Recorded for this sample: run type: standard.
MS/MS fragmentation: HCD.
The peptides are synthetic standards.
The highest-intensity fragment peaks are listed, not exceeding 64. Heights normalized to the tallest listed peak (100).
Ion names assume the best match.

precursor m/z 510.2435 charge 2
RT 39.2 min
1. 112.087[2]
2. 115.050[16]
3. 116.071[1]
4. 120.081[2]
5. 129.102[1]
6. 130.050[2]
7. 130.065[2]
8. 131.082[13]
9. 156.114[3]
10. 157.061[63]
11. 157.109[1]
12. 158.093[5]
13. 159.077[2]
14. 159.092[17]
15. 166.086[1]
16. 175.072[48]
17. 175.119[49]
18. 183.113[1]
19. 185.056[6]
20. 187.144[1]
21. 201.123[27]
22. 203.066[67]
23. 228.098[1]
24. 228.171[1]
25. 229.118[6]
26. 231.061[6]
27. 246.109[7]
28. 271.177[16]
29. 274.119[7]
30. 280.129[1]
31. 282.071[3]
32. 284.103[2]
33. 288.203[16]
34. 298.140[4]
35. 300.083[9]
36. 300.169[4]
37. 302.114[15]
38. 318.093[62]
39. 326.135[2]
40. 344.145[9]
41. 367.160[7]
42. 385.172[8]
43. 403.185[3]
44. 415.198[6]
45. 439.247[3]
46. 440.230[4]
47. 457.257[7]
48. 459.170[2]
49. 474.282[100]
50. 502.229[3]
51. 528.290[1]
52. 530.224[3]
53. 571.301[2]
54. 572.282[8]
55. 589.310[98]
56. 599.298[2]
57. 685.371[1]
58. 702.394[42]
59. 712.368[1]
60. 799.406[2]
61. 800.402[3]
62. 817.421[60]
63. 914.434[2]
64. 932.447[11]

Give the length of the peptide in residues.
8 residues.

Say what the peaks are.
y1+ +R = 175.119, y2+ +L = 288.203, y3+ +W = 474.282, y4+ +D = 589.310, y5+ +I = 702.394, y6+ +D = 817.421, y7+ +D = 932.447, b2+ +SD = 203.066, b3+ +D = 318.093, y1-H2O+ = 157.109, y1-NH3+ = 158.093, y2-NH3+ = 271.177, y3-NH3+ = 457.257, y4-H2O+ = 571.301, y4-NH3+ = 572.282, y5-NH3+ = 685.371, y6-H2O+ = 799.406, y6-NH3+ = 800.402, y7-H2O+ = 914.434, b2-H2O+ = 185.056, b3-H2O+ = 300.083, a2+ = 175.072, internal DI-CO = 201.123, internal DI = 229.118, internal DD = 231.061, internal DW-CO = 274.119, internal WL = 300.169, internal DW = 302.114, internal DDI = 344.145, internal IDW = 415.198, internal DDID = 459.170, internal DIDW = 530.224, imm(R-NH3) = 112.087, imm(W) = 159.092

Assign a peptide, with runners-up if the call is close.
1. SDDIDWLR - 0.99

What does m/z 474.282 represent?
The peak at m/z 474.282 belongs to y3+, i.e. the last 3 residues (WLR), charge 1+.

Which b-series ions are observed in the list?
b2 and b3.

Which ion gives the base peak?
m/z: 474.282 | Ion: y3+ | Description: the last 3 residues (WLR), charge 1+

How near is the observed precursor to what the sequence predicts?
The m/z calculates to 510.2433, so the error is +0.5 ppm.